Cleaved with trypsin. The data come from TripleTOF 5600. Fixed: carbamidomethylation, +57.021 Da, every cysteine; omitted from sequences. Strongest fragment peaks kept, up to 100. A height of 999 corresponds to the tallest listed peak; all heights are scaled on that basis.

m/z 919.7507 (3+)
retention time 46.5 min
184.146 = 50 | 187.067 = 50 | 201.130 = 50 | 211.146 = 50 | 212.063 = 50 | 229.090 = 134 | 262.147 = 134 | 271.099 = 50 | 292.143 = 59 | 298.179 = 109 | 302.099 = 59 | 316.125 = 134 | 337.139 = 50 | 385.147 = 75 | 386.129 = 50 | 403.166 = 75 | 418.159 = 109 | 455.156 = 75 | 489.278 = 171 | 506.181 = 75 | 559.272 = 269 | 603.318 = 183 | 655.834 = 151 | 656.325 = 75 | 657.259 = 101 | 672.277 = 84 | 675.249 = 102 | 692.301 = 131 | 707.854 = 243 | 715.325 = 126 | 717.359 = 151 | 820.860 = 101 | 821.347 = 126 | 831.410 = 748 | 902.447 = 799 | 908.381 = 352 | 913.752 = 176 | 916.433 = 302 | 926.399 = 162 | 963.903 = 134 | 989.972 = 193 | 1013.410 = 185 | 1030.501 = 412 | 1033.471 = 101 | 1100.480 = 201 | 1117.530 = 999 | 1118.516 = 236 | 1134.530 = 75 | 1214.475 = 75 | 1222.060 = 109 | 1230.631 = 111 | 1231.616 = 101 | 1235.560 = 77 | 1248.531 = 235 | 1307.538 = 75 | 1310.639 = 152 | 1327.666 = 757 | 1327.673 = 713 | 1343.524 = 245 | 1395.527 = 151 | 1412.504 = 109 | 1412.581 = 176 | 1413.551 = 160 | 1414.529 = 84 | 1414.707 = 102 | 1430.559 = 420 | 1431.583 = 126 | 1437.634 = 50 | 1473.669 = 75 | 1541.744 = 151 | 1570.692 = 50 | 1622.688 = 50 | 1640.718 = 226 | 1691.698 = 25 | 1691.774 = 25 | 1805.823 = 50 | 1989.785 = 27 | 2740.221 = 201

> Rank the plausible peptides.
NNSSSTTSFSSNESPISQANNNNLSR, 0.99

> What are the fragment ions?
* 262.147 = y2
* 489.278 = y4
* 603.318 = y5
* 717.359 = y6
* 831.410 = y7
* 902.447 = y8
* 1030.501 = y9
* 1117.530 = y10
* 559.272 = y10++
* 1230.631 = y11
* 1327.673 = y12
* 1414.707 = y13
* 707.854 = y13++
* 916.433 = y17++
* 989.972 = y18++
* 1033.471 = y19++
* 1134.530 = y21++
* 229.090 = b2
* 316.125 = b3
* 926.399 = b9
* 1013.410 = b10
* 1214.475 = b12
* 1343.524 = b13
* 1430.559 = b14
* 1640.718 = b16
* 1310.639 = y12-NH3
* 655.834 = y12-NH3++
* 212.063 = b2-NH3
* 385.147 = b4-H2O
* 386.129 = b4-NH3
* 675.249 = b7-NH3
* 908.381 = b9-H2O
* 1412.581 = b14-H2O
* 1413.551 = b14-NH3
* 1622.688 = b16-H2O
* 913.752 = prec-H2O+++
* 211.146 = internal-PI
* 418.159 = internal-SSNE

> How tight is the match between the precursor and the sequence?
We calculate m/z 919.7484, so the error is +2.5 ppm.

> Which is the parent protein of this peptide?
Scarecrow-like protein 5 (SCL5, Q8H125), residues 126 to 151 (other genes whose proteins hold it: 3).

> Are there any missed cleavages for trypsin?
None were missed.